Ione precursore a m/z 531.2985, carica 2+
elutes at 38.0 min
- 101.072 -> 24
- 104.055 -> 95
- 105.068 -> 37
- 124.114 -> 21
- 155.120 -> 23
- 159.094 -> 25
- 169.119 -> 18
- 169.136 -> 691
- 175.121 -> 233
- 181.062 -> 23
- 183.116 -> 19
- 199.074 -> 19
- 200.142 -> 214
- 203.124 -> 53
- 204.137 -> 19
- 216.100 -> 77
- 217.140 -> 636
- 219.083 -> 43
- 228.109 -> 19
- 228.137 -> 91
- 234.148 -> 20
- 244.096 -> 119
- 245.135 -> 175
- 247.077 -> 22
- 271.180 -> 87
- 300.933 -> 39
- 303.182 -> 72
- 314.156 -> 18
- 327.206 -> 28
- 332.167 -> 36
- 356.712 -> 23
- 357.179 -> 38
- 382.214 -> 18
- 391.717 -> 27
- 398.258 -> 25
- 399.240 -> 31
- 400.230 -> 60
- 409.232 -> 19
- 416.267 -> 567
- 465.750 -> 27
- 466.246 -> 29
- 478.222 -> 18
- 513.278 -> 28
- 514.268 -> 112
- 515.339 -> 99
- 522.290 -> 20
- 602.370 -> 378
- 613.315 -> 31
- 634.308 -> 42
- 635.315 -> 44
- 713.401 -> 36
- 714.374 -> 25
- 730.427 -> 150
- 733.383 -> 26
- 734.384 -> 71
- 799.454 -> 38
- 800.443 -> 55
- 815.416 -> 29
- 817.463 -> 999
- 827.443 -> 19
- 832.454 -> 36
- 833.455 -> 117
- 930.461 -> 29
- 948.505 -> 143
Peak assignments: y1 at 175.121; y2 at 303.182; y3 at 416.267; y4 at 515.339; y5 at 602.370; y6 at 730.427; y7 at 817.463; y7^2 at 409.232; y8 at 948.505; b2 at 245.135; b3 at 332.167; y3-H2O at 398.258; y3-NH3 at 399.240; y6-NH3 at 713.401; y6-H2O^2 at 356.712; y7-H2O at 799.454; y7-NH3 at 800.443; y7-H2O^2 at 400.230; y8-H2O^2 at 465.750; y8-NH3^2 at 466.246; b3-H2O at 314.156; a2 at 217.140; precursor-H2O^2 at 522.290; internal-SQ at 216.100; internal-MS at 219.083; imm Q at 101.072; imm M at 104.055
Match: LMSQSVLQR 0.99
Calculated mass: 1060.5699 Da
Matched intensity: 64%
Bonds covered: 8 of 8
Precursor neutral mass: 1060.582 Da
Order not shown by the fragments: none
Likely interfering peptide: NIVVGVDESK [z=2] - b2 at 228.137; y2 at 234.148; b3 at 327.206; y4 at 478.222; y6 at 634.308; y7 at 733.383; y8 at 832.454

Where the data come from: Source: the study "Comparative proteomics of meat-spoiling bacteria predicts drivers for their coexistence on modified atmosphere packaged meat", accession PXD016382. Experimental condition: material: bacterial cells; medium: meat simulation medium; time: exponential growth phase. Protease: trypsin. Acquisition details: instrument Q Exactive HF-X, fragmentation HCD.